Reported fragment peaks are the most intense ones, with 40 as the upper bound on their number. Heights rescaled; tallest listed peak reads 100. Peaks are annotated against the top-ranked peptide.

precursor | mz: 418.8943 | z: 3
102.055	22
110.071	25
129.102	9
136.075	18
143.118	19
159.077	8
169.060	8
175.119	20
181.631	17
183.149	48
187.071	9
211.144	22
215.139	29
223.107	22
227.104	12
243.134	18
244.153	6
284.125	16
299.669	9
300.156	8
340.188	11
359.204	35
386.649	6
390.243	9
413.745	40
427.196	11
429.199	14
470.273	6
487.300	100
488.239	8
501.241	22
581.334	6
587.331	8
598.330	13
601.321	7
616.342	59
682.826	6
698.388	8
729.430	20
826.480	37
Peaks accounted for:
102.055	E immonium
129.102	y1-H2O
159.077	internal EG-CO
169.060	internal EG-H2O
183.149	internal PI-CO
187.071	internal EG
211.144	internal PI
215.139	a2
227.104	internal EP
243.134	b2
244.153	y4^2
284.125	internal GEP
299.669	y5-H2O^2
300.156	b3
340.188	internal EPI
390.243	y3
413.745	y7^2
429.199	b4
470.273	y4-NH3
487.300	y4
598.330	y5-H2O
616.342	y5
729.430	y6
826.480	y7
Likeliest peptide: IEGEPIEPSRK
Estimated confidence: secure
Lower-ranked matches: n/a
PTMs: none; Elemental formula: C54H91N15O19; Calculated monoisotopic mass: 1253.6616 Da; Precursor error: -0.4 ppm; Matched intensity: 69%; Bond coverage: 7 of 10; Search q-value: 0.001; Measured neutral mass: 1253.661 Da; Residues the ladder does not order: I1-E2, S9-K11

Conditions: The sample was obtained from Arabidopsis thaliana. Sample conditions: genotype: DCS1 overexpression (YFP tag); treatment: immunoprecipitation bait DCS1 (YFP tag). Proteins were proteolysed with trypsin. Mass spectrometer: Orbitrap Fusion. Fragmentation method: HCD.